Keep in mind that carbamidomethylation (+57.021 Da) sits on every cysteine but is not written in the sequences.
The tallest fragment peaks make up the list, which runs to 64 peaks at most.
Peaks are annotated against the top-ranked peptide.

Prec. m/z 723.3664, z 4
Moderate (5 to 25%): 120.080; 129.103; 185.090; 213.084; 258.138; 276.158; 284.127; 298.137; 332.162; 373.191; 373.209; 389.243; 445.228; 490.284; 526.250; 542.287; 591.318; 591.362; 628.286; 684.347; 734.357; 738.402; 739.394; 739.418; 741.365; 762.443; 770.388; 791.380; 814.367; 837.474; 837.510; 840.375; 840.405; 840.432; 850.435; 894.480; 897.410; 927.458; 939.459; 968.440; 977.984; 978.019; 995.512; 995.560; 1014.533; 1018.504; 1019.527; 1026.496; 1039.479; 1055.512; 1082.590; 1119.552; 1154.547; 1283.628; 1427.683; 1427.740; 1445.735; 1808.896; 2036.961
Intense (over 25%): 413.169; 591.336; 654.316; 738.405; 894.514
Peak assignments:
  276.158 y2
  389.243 y3
  490.284 y4
  591.336 y5
  738.402 y6
  837.474 y7
  894.480 y8
  995.560 y9
  1082.590 y10
  684.347 y20^3+
  213.084 b2
  284.127 b3
  413.169 b4
  526.250 b5
  654.316 b6
  840.375 b7
  897.410 b8
  968.440 b9
  1039.479 b10
  840.405 b16^2+
  1808.896 b17
  129.103 y1-H2O
  939.459 b18-H2O^2+
  2036.961 b20-NH3
  185.090 a2
  298.137 internal-PAE
  445.228 internal-TTLE
  120.080 imm(F)
Proposed peptides:
- DPAEIQWGAAGAHYIVESTGVFTTLEK - firm, 99%
Calculated mass: 2889.4185 Da

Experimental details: The sample comes from Strongyloides stercoralis. Sample details: material: infective third-stage larvae (iL3); time: 3 days agar plate culture; extract: RapiGest SF in TEAB lysate, tryptic digest. Digested with trypsin. Instrument = TripleTOF 5600.